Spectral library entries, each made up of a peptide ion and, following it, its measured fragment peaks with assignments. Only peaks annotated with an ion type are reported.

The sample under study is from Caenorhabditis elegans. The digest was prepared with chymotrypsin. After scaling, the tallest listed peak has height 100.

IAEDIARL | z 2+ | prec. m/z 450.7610
157.134	58	a2
185.129	37	b2
271.177	9	y2-NH3
288.203	8	y2
316.114	12	internal AED
359.241	41	y3
429.199	6	b4
472.325	72	y4
587.352	45	y5
698.382	7	y6-H2O
716.395	84	y6
787.431	100	y7
Match confidence: very strong

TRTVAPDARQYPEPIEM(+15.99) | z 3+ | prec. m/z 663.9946
166.053	35	y1
183.149	14	internal PI-CO
211.144	7	internal PI
213.087	42	internal PD
227.103	6	internal PE
241.130	9	b2-NH3
258.156	4	b2
277.086	48	y2-H2O
295.096	15	y2
324.156	4	internal PEP
340.187	9	internal EPI
342.178	3	b3-NH3
441.238	4	y4-CH4SO
505.234	14	y4
529.310	8	b5
741.391	56	b7
951.496	3	b9-NH3
968.529	11	b9
1079.558	6	b10-NH3
1096.588	11	b10
1231.656	14	a11
1242.621	9	b11-NH3
1259.651	22	b11
1356.707	5	b12
1457.753	41	a13
1468.718	7	b13-NH3
1485.748	95	b13
1582.801	21	b14
1667.887	100	a15
1695.888	22	b15
1796.930	24	a16
1824.926	16	b16
Match confidence: very strong

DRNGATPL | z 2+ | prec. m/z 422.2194
101.072	3	internal GA-CO
129.066	2	internal GA
132.102	3	y1
171.113	3	internal TP-CO
199.108	4	internal TP
229.155	100	y2
255.109	9	b2-NH3
272.136	7	b2
369.152	2	b3-NH3
386.178	3	b3
399.211	2	internal RNGA
426.173	5	b4-NH3
443.200	10	b4
486.242	16	a5
497.211	2	b5-NH3
514.237	19	b5
587.290	52	a6
597.274	27	b6-H2O
615.285	30	b6
Match confidence: very strong

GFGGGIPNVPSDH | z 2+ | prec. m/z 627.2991
120.080	17	immonium F
156.076	17	y1
177.102	22	a2
205.097	9	b2
212.103	16	internal PN
228.134	4	internal GGI
262.118	3	b3
271.104	10	y2
285.156	2	internal GGGI
300.119	5	internal PSD
311.172	19	internal PNV
340.125	3	y3-H2O
348.167	15	a5
358.136	5	y3
376.162	9	b5
383.180	4	y7++
437.178	10	y4-H2O
455.189	100	y4
471.235	9	b6-H2O
554.258	9	y5
610.285	11	internal PNVPSD
668.300	3	y6
747.344	6	y7-H2O
765.354	52	y7
1049.505	4	y11
Match confidence: very strong